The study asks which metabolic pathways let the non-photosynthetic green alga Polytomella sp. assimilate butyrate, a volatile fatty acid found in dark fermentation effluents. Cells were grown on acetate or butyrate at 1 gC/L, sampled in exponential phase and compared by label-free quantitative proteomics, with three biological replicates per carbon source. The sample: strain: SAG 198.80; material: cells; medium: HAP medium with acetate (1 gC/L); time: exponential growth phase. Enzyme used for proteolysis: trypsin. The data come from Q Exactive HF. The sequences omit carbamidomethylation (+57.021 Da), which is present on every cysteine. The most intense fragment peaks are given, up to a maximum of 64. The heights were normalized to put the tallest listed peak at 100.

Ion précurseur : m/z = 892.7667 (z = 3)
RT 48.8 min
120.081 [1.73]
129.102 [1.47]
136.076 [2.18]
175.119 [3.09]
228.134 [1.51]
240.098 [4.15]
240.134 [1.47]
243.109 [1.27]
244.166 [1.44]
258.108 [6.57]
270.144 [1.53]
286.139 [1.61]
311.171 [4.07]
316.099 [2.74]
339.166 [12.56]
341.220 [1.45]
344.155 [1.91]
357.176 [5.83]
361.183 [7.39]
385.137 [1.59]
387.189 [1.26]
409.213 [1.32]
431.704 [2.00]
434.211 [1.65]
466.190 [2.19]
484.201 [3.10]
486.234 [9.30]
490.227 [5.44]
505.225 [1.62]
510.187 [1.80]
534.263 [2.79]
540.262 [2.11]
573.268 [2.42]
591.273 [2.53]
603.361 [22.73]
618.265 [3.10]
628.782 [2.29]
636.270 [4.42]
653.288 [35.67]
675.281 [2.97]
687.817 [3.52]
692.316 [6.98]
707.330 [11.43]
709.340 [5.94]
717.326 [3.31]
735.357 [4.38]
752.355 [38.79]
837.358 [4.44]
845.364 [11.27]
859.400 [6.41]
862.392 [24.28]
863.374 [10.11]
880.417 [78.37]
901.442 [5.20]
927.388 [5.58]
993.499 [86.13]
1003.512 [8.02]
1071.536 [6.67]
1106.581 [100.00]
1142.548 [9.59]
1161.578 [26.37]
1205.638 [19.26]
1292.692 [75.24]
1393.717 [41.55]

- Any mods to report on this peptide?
  No, none to report.

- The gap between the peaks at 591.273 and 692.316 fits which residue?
  Taking the difference yields 101.043, in agreement with threonine (T), residue mass 101.048.

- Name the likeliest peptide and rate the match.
  EQVFSTYADNQTSVLIQVYEGER (0.99)

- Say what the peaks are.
  imm. F 120.081, imm. Y 136.076, y1 175.119, int(QV) 228.134, b2-H2O 240.098, int(NQ) 243.109, b2 258.108, b3-H2O 339.166, int(IQV) 341.220, y3-NH3 344.155, b3 357.176, y3 361.183, y7-H2O++ 431.704, b4-H2O 486.234, y4 490.227, b5-H2O 573.268, b5 591.273, y5-NH3 636.270, y5 653.288, b6 692.316, y6 752.355, y7-H2O 862.392, y7 880.417, y8 993.499, y9 1106.581, y10 1205.638, y11 1292.692, y12 1393.717

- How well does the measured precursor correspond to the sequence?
  Theoretical m/z 892.7644; mass error +2.5 ppm.